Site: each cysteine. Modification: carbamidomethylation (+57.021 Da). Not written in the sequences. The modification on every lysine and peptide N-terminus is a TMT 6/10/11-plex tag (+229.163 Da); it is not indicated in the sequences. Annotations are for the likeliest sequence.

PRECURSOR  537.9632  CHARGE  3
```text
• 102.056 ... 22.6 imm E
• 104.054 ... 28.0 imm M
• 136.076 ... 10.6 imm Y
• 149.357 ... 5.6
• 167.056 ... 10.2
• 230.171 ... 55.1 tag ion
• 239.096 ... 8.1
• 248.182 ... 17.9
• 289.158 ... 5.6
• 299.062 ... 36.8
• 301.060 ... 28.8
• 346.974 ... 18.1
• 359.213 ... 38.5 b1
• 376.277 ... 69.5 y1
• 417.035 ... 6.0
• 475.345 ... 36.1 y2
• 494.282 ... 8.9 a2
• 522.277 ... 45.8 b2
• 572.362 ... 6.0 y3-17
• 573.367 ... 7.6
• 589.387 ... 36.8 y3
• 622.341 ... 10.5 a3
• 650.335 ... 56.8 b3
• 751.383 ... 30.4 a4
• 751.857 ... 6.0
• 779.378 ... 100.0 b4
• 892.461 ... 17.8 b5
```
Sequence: EYQELMNVK
Assignment confidence: confident
Modifications: only the fixed ones | Calculated monoisotopic mass: 1610.8744 Da | Precursor mass error: -4.1 ppm | Intensity explained: 79% | Precursor neutral mass: 1610.868 Da

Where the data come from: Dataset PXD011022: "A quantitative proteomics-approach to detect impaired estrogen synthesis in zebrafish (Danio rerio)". The analysed material came from Danio rerio. Proteolysis was carried out with trypsin. Recorded on Q Exactive.